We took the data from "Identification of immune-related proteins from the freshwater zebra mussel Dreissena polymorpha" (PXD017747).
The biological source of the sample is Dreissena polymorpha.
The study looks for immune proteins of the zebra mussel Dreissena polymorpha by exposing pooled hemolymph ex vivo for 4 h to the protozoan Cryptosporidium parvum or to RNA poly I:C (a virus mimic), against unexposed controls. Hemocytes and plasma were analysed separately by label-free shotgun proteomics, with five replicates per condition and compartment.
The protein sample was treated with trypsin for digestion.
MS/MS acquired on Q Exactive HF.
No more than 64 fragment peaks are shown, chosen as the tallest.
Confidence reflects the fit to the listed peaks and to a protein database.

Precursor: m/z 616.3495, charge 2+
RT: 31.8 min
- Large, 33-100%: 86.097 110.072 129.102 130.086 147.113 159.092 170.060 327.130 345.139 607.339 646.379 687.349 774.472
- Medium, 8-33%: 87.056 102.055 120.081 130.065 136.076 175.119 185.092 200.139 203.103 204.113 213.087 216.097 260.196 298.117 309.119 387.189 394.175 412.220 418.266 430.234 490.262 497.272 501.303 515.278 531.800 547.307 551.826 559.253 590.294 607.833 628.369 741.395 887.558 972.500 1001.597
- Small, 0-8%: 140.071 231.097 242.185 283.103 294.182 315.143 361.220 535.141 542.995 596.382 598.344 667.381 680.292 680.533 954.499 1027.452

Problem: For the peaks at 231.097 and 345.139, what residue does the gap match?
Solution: The separation is 114.042, consistent with asparagine (N) at residue mass 114.043.

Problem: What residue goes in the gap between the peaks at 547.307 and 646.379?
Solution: A gap of 99.072 fits valine (V), residue mass 99.068.

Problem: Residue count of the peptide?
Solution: Its length is 11 residues.

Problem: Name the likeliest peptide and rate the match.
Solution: ETNIKVESAIK
Est. probability: 99%
Also possible: -

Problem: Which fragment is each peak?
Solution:
ion	m/z
y1 +K	147.113
y2 +I	260.196
y4 +SA	418.266
y5 +E	547.307
y6 +V	646.379
y7 +K	774.472
y8 +I	887.558
y9 +N	1001.597
y9++	501.303
y10++ +T	551.826
b2 +ET	231.097
b3 +N	345.139
b9	972.500
y1-H2O	129.102
y1-NH3	130.086
y2-H2O	242.185
y6-H2O	628.369
b2-H2O	213.087
b3-H2O	327.130
b6-H2O	667.381
a1	102.055
a2	203.103
prec-H2O++	607.339
prec-NH3++	607.833
int TN	216.097
int VESA	387.189
imm. L/I	86.097
imm. N	87.056

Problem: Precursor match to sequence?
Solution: From the calculated m/z, 616.3483, an error of +2.0 ppm follows.

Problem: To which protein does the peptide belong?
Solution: Uncharacterized protein (DPMN_138233, A0A9D4JID8), residues 57 to 67.

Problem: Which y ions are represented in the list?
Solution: y1, y2, y4, y5, y6, y7, y8, y9 and y10.

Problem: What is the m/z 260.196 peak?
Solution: That's y2 at m/z 260.196, in other words the last 2 residues (IK), charge 1+.